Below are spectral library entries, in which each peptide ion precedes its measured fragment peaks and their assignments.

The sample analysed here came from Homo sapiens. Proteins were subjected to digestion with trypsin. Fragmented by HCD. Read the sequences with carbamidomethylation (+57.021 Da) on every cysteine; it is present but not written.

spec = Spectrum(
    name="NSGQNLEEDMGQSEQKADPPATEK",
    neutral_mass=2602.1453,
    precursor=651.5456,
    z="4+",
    peak_list=[(120.082,27),(129.103,101,"y1-H2O"),(136.076,34),(147.113,26,"y1"),(186.086,27,"GQ internal"),(197.129,25),(201.124,32),(202.083,41,"b2"),(215.140,28),(219.080,26),(226.119,27),(227.066,31,"ED-H2O internal"),(240.135,35),(244.129,242),(245.078,31,"ED internal"),(282.182,27),(310.213,33),(349.921,22),(355.069,27),(356.841,23),(359.028,55),(377.201,33,"y3"),(429.089,50),(440.252,92),(484.179,40,"b5-NH3"),(496.247,41),(501.206,157,"b5"),(514.254,40),(545.294,105,"y5"),(580.243,32),(597.264,130,"b6-NH3"),(613.211,29),(614.290,139,"b6"),(615.284,32),(624.335,95,"y6-H2O"),(640.327,35),(642.347,1000,"y6"),(646.339,49),(659.304,42),(660.169,33),(672.723,36),(683.314,31),(712.367,32),(720.883,125),(726.325,35),(734.356,45,"y14-H2O++"),(743.357,370,"y14++"),(787.356,36),(808.883,56,"y15++"),(809.871,39),(828.410,105,"y8"),(839.392,106),(844.381,200),(866.397,131,"y16++"),(867.892,37),(930.921,103,"y17++"),(987.407,118,"b9"),(988.399,41),(1002.471,38),(1090.457,58),(1219.482,37),(1376.344,34),(1948.816,40),(2553.660,36)]
)
Probability correct: 99%

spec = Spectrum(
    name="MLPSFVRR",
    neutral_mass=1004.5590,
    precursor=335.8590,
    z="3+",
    peak_list=[(104.053,195,"immonium M"),(112.087,36,"immonium R-NH3"),(116.070,10),(120.081,46,"immonium F"),(124.112,19),(136.075,12),(141.101,10),(143.118,18),(157.096,52,"PS-CO internal"),(157.108,11,"y1-H2O"),(167.081,16,"PS-H2O internal"),(169.133,20),(172.115,309),(174.110,11),(175.118,193,"y1"),(185.091,41,"PS internal"),(185.164,14),(207.112,17),(217.136,540,"a2"),(219.130,21),(245.130,39,"b2"),(254.484,46,"y6+++"),(289.180,33,"y4++"),(314.148,14,"PSF-H2O internal"),(319.858,13),(323.689,17,"y5-H2O++"),(331.218,12,"y2"),(332.159,16,"PSF internal"),(332.696,111,"y5++"),(372.217,69,"y6-H2O++"),(372.711,98,"y6-NH3++"),(381.223,1000,"y6++"),(413.258,24,"y3-NH3"),(430.287,22,"y3"),(437.764,115,"y7++"),(442.756,44),(490.275,21,"SFVR internal"),(508.288,25),(560.328,57,"y4-NH3"),(577.355,29,"y4"),(587.327,44,"PSFVR internal"),(604.354,31),(605.340,53),(622.365,14),(646.373,13,"y5-H2O"),(647.359,128,"y5-NH3"),(664.385,77,"y5")]
)
Probability correct: 99%

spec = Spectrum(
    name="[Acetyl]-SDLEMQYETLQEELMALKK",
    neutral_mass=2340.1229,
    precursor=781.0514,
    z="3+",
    peak_list=[(177.112,67),(183.076,43),(201.087,400),(213.087,42),(215.139,59),(229.082,1000),(243.134,65),(258.108,44),(260.106,58),(275.208,127,"y2"),(276.101,52),(286.086,49),(293.113,42),(296.160,103),(314.171,85),(342.166,293),(388.291,80,"y3"),(390.170,45),(425.203,76),(443.214,42),(453.199,60),(459.329,126,"y4"),(471.209,300),(590.370,82,"y5"),(618.244,62,"b5"),(652.367,55,"y11++"),(700.280,52),(703.453,87,"y6"),(728.295,51,"b6-H2O"),(746.301,133,"b6"),(776.719,80),(798.420,54,"y13++"),(806.420,89),(824.424,47),(832.495,95,"y7"),(846.505,118),(848.493,51),(853.442,59,"y14-H2O++"),(853.941,107,"y14-NH3++"),(861.939,53),(862.448,99,"y14++"),(870.447,67),(893.370,69),(903.972,60),(909.368,88,"b7"),(927.960,44,"y15++"),(935.969,245),(961.540,187,"y8"),(968.992,62),(977.539,88),(991.481,110),(1000.491,162),(1025.035,63),(1057.032,119),(1057.537,184),(1072.570,88,"y9-NH3"),(1089.598,251,"y9"),(1105.589,84),(1121.443,49,"b9-H2O"),(1147.667,46),(1202.684,85,"y10"),(1303.736,108,"y11"),(1319.730,65),(1432.775,84,"y12")]
)
Probability correct: 99%

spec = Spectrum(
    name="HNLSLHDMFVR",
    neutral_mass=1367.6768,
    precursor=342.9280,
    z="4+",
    peak_list=[(103.055,42),(106.031,25),(110.072,1000,"immonium H"),(112.087,27,"immonium R-NH3"),(115.316,25),(120.081,822,"immonium F"),(125.201,22),(133.086,26),(134.387,28),(135.469,24),(137.970,24),(142.097,27),(150.409,26),(150.903,26),(158.093,48,"y1-NH3"),(163.076,100),(166.061,35),(173.129,29),(175.119,455,"y1"),(192.610,28),(203.044,318),(203.050,514),(207.088,56),(224.411,23),(235.083,113,"b2-NH3"),(247.194,23),(251.151,49,"LH internal"),(252.109,296,"b2"),(253.093,28,"HD internal"),(255.989,25),(273.457,24),(274.187,466,"y2"),(288.962,143),(306.972,61),(344.977,133),(347.183,138,"b3-H2O"),(361.025,983),(365.194,103,"b3"),(366.178,26,"LHD internal"),(375.946,24),(385.634,24),(388.393,24),(396.960,28),(397.005,25),(409.201,57,"b7++"),(421.256,260,"y3"),(523.242,25),(547.300,53,"b5-H2O"),(551.331,23),(552.297,41,"y4"),(565.309,60,"b5"),(584.459,27),(667.324,224,"y5"),(680.150,25),(715.089,26),(742.787,25),(755.645,25),(757.042,25),(779.685,28),(804.381,31,"y6"),(955.766,27),(1131.829,30),(1183.583,33),(1303.039,28)]
)
Probability correct: 99%